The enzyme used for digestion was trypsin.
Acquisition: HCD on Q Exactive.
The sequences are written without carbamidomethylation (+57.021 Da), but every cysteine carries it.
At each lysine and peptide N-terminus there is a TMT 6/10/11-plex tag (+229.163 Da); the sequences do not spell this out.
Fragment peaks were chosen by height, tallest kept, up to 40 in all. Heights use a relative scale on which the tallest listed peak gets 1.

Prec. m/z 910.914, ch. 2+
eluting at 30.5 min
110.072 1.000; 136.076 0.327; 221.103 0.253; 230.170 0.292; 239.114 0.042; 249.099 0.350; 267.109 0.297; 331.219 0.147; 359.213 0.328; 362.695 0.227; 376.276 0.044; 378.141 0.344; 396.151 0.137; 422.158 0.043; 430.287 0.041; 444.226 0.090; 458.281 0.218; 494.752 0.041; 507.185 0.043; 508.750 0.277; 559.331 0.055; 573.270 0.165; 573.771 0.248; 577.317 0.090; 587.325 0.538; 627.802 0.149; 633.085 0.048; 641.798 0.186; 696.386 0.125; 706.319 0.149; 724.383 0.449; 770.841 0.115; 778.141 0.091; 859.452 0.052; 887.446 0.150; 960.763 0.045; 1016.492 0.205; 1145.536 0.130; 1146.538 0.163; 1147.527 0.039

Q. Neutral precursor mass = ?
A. Taking the proton mass 1.00728 off the m/z and then multiplying by 2 gives 1819.813 Da.

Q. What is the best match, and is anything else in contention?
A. EVEHYEEHEEYV
Probability: 99%
Next best: none found

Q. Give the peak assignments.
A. Imm-H at 110.072, Imm-Y at 136.076, tag ion at 230.170, int EH-CO at 239.114, int EH-H2O at 249.099, int EH at 267.109, a1 at 331.219, b1 at 359.213, int EEH-H2O at 378.141, int EEH at 396.151, int YEE at 422.158, a2 at 430.287, b2 at 458.281, b6++ at 508.750, a3 at 559.331, b7++ at 573.270, b3 at 587.325, b8++ at 641.798, a4 at 696.386, b9++ at 706.319, b4 at 724.383, b10++ at 770.841, a5 at 859.452, b5 at 887.446, b6 at 1016.492, b7 at 1145.536, b7 iso1 at 1146.538

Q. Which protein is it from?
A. Titin (Ttn, A2ASS6), residues 10649 to 10660.

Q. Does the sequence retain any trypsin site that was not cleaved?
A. None.